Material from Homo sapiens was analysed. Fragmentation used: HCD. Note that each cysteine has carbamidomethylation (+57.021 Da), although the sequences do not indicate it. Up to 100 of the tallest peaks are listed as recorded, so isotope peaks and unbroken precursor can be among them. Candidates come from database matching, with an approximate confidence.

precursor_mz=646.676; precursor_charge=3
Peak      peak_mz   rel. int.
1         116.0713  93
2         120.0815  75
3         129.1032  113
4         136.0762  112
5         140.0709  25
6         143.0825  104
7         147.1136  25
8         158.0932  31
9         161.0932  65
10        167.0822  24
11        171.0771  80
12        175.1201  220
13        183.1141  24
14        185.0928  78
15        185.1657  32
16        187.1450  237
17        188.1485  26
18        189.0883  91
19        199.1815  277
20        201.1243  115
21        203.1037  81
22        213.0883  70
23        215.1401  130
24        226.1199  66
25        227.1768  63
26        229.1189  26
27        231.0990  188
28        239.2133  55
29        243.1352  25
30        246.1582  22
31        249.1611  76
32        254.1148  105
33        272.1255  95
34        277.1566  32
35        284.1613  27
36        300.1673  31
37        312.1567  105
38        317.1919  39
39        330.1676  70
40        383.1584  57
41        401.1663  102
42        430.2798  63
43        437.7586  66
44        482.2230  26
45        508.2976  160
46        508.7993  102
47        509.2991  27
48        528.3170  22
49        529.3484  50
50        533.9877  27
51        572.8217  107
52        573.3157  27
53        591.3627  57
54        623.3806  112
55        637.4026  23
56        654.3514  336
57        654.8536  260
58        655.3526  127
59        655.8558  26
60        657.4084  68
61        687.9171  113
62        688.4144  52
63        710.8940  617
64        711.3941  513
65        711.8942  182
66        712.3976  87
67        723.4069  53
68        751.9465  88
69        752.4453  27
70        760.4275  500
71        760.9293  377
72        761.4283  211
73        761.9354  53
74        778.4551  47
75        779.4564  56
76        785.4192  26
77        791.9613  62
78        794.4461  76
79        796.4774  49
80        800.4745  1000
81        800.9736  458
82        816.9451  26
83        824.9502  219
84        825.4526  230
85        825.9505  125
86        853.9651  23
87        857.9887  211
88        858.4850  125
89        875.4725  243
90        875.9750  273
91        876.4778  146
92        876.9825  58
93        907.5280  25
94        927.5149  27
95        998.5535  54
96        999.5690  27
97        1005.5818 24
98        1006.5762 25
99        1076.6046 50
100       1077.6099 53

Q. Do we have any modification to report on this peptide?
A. No.

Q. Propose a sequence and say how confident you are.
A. STTEVIYEAMRQVLAAR (99%)

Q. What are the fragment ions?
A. 136.0762 (imm Y), 158.0932 (y1-NH3), 161.0932 (a2), 171.0771 (b2-H2O), 175.1201 (y1), 189.0883 (b2), 246.1582 (y2), 272.1255 (b3-H2O), 300.1673 (y3-NH3), 312.1567 (internal TEV-H2O), 317.1919 (y3), 330.1676 (internal TEV), 401.1663 (b4-H2O), 430.2798 (y4), 508.2976 (y9²⁺), 508.7993 (y9²⁺+i), 509.2991 (y9²⁺+2i), 529.3484 (y5), 572.8217 (y10²⁺), 654.3514 (y11²⁺), 654.8536 (y11²⁺+i), 655.3526 (y11²⁺+2i), 655.8558 (y11²⁺+3i), 657.4084 (y6), 710.8940 (y12²⁺), 711.3941 (y12²⁺+i), 711.8942 (y12²⁺+2i), 712.3976 (y12²⁺+3i), 760.4275 (y13²⁺), 760.9293 (y13²⁺+i), 761.4283 (y13²⁺+2i), 761.9354 (y13²⁺+3i), 796.4774 (y7-NH3), 824.9502 (y14²⁺), 825.4526 (y14²⁺+i), 825.9505 (y14²⁺+2i), 875.4725 (y15²⁺), 875.9750 (y15²⁺+i), 876.4778 (y15²⁺+2i), 876.9825 (y15²⁺+3i), 998.5535 (y9-NH3)